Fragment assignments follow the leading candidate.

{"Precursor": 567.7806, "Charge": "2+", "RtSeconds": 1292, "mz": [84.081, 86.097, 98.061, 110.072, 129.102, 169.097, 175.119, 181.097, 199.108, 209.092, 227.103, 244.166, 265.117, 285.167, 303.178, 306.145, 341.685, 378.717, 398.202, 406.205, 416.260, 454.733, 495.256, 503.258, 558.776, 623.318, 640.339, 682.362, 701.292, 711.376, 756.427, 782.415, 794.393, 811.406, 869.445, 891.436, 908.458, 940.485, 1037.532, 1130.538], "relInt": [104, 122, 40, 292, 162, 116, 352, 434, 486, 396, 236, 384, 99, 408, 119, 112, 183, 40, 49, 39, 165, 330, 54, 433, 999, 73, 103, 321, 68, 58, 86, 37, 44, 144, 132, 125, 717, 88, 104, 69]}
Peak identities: {"y(1) +R": 175.119, "y(2) +Q": 303.178, "y(3) +L": 416.260, "y(5) +HE": 682.362, "y(5) 2+": 341.685, "y(6) +E": 811.406, "y(6) 2+": 406.205, "y(7) +P": 908.458, "y(7) 2+": 454.733, "y(8) 2+ +P": 503.258, "b(2) +EP": 227.103, "y(2)-H2O": 285.167, "y(7)-NH3": 891.436, "b(2)-H2O": 209.092, "b(3)-H2O": 306.145, "b(6)-H2O": 701.292, "a(2)": 199.108, "precursor-H2O 2+": 558.776, "L/I immonium": 86.097, "H immonium": 110.072}
Sequence: EPPEHELQR (prob. 0.99)
Modified residues: none
Elemental formula: C48H75N15O17
Calculated monoisotopic mass: 1133.5465 Da
Precursor error: +0.1 ppm
Backbone bonds with an ion: 7 of 8
Species: Mus musculus
Observed mass: 1133.547 Da

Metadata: The material is from Mus musculus. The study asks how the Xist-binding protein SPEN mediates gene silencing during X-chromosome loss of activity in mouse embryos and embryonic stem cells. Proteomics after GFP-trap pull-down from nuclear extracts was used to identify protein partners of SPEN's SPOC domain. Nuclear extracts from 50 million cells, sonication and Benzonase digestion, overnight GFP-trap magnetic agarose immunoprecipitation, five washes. Sample details: material: nuclear extract; extract: GFP-trap immunoprecipitate. enzyme=trypsin. Fragmentation by HCD; spectra measured on Q Exactive HF-X.